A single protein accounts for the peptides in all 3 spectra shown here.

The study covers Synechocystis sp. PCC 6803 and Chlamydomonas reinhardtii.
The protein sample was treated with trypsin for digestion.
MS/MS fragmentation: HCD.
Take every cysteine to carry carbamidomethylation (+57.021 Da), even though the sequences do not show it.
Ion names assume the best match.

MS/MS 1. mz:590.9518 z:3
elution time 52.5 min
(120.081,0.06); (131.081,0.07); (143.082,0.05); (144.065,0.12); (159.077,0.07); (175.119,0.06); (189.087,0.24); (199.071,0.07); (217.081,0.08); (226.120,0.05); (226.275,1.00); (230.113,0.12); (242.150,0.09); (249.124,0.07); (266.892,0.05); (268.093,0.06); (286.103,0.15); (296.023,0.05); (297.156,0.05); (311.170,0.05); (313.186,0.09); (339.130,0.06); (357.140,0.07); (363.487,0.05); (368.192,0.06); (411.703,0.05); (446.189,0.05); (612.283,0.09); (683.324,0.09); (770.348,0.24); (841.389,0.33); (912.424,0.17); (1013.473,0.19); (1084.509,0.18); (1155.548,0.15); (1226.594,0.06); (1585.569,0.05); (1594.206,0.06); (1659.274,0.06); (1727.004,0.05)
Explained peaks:
- internal SA-CO, 131.08
- internal AA, 143.08
- internal SA, 159.08
- y1, 175.12
- a2, 189.09
- b2-H2O, 199.07
- b2, 217.08
- internal SAA, 230.11
- internal AAV, 242.15
- b3-H2O, 286.10
- internal AAVA, 313.19
- b4-H2O, 357.14
- b5, 446.19
- y5, 612.28
- y6, 683.32
- y7, 770.35
- y8, 841.39
- y9, 912.42
- y10, 1013.47
- y11, 1084.51
- y12, 1155.55
- y13, 1226.59
Ranked matches:
- DTSAAVAAATAASANDAHR - 0.99

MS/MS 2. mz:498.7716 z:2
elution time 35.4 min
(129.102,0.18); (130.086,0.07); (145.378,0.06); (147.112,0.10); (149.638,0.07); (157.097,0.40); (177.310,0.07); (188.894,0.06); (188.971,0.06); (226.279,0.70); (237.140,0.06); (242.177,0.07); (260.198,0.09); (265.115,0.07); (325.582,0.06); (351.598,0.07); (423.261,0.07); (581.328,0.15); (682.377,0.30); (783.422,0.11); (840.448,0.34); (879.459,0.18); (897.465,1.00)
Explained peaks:
- a2, 129.10
- y1-NH3, 130.09
- y1, 147.11
- b2, 157.10
- y2, 260.20
- y3, 423.26
- y5, 581.33
- y6, 682.38
- y7, 783.42
- y8, 840.45
- y9-H2O, 879.46
- y9, 897.47
Ranked matches:
- VGGTTTGYLK - 0.99

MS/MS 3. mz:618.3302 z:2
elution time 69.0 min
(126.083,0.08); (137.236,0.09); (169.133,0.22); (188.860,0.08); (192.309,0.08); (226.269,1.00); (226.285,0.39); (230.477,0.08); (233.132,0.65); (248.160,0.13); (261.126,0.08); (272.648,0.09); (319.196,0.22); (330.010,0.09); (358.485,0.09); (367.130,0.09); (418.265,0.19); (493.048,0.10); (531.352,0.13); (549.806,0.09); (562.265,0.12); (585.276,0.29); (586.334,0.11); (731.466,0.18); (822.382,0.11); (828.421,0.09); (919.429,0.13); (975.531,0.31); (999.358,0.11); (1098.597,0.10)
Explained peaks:
- a2, 233.13
- y2, 248.16
- b2, 261.13
- y3, 319.20
- y4, 418.27
- y5, 531.35
- prec-CH4SO++, 586.33
- y7, 731.47
- y9, 975.53
Ranked matches:
- M[Oxidation]IDESLLVATK - 0.99

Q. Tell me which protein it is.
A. C2 NT-type domain-containing protein (CHLRE_09g392655v5, A0A2K3DEA8, Chlamydomonas reinhardtii).